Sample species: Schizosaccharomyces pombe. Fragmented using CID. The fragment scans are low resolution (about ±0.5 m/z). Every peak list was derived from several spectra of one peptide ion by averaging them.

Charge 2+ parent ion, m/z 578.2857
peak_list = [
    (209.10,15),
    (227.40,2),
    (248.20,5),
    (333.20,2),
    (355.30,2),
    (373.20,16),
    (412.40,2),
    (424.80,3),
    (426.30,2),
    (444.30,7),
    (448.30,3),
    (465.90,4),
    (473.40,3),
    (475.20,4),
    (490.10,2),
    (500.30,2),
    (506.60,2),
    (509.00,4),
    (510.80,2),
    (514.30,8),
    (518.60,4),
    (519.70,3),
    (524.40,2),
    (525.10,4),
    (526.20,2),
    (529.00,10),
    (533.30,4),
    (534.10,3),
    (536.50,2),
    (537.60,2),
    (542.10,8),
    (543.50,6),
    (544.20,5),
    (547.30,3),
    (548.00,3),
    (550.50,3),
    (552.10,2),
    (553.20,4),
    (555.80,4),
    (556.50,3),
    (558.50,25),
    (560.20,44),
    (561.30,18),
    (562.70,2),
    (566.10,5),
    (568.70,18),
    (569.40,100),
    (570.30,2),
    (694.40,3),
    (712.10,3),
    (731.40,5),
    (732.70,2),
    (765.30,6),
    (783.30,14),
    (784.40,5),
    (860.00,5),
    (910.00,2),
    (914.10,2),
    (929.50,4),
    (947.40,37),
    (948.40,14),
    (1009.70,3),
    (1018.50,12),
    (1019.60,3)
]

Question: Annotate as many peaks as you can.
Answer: y3 +PEK (373.20); y4 +A (444.30); y7 +TSV (731.40); y9 +SE (947.40); y10 +A (1018.50); b2 +HA (209.10); b8 (783.30); y4-H2O (426.30); y9-H2O (929.50); b7-H2O (694.40); b8-H2O (765.30); precursor-H2O 2+ (569.40); b8 M+1 (784.40); y9 M+1 (948.40); y10 M+1 (1019.60)

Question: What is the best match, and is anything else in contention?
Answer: HASETSVAPEK - firm, 99%

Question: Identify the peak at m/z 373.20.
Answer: The ion at m/z 373.20 is y3, corresponding to the last 3 residues (PEK), charge 1+.

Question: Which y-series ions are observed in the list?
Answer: y3, y4, y7, y9 and y10.

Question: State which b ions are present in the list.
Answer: b2 and b8.

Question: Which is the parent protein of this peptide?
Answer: Uncharacterized membrane protein C20F10.07 (SPBC20F10.07, O42976), residues 614 to 624.